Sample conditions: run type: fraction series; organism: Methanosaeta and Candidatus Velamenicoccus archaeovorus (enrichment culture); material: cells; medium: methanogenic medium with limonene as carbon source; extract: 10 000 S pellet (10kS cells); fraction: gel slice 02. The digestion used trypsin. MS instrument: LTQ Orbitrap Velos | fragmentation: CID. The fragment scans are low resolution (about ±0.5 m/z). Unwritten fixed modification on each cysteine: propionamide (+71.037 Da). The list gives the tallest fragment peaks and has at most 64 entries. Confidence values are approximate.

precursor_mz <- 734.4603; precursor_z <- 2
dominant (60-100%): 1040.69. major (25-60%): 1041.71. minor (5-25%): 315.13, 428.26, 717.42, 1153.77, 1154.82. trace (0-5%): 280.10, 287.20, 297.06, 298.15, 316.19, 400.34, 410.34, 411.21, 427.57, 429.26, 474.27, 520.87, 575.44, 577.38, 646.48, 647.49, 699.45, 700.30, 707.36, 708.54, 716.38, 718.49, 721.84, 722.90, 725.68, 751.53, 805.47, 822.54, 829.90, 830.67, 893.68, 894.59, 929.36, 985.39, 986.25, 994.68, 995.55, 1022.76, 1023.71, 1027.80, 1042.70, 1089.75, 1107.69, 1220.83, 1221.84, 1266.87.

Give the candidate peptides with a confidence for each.
NSLLPILAATLLTK (99%)

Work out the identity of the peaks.
297.06 → b3-H2O
315.13 → b3
410.34 → b4-H2O
428.26 → b4
429.26 → b4 M+1
520.87 → y10^2+
575.44 → y5
646.48 → y6
647.49 → y6 M+1
717.42 → y7
718.49 → y7 M+1
725.68 → parent-H2O^2+
751.53 → b7
822.54 → b8
893.68 → b9
894.59 → b9 M+1
994.68 → b10
995.55 → b10 M+1
1022.76 → y10-H2O
1040.69 → y10
1041.71 → y10 M+1
1107.69 → b11
1153.77 → y11
1154.82 → y11 M+1
1220.83 → b12
1221.84 → b12 M+1
1266.87 → y12

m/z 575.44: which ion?
m/z 575.44 corresponds to y5, i.e. the last 5 residues (TLLTK), charge 1+.

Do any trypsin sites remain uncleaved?
The peptide contains none.